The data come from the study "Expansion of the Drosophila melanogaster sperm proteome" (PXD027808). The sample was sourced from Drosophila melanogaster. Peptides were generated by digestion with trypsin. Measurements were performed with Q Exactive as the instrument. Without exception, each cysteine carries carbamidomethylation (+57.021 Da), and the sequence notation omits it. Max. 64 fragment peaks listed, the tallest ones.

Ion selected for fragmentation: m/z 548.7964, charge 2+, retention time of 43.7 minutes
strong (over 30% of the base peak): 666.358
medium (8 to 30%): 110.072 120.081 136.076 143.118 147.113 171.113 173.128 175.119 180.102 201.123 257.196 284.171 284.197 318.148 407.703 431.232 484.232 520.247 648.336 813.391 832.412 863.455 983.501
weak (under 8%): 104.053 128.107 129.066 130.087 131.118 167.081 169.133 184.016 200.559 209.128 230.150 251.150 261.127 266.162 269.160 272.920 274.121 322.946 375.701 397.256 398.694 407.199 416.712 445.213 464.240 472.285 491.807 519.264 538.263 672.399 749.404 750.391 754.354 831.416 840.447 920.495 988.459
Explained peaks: 104.053 -> imm M | 110.072 -> imm H | 130.087 -> y1-NH3 | 143.118 -> a2 | 147.113 -> y1 | 171.113 -> b2 | 251.150 -> int. IH | 261.127 -> int. IM[+15.9949] | 266.162 -> y2-H2O | 284.171 -> y2 | 284.197 -> b3 | 318.148 -> int. GIM[+15.9949] | 397.256 -> y3 | 407.199 -> y7(2+) | 431.232 -> b4 | 666.358 -> y6 | 813.391 -> y7 | 983.501 -> y9
Ranking:
1) IGIM[+15.9949]PGDIHK | near certain
PTMs: oxidation on M4 | Calculated monoisotopic mass: 1095.5747 Da | Matched intensity: 50% | Bond coverage: 7 of 9 | Measured neutral mass: 1095.578 Da | Stretches of unproven order: P5-D7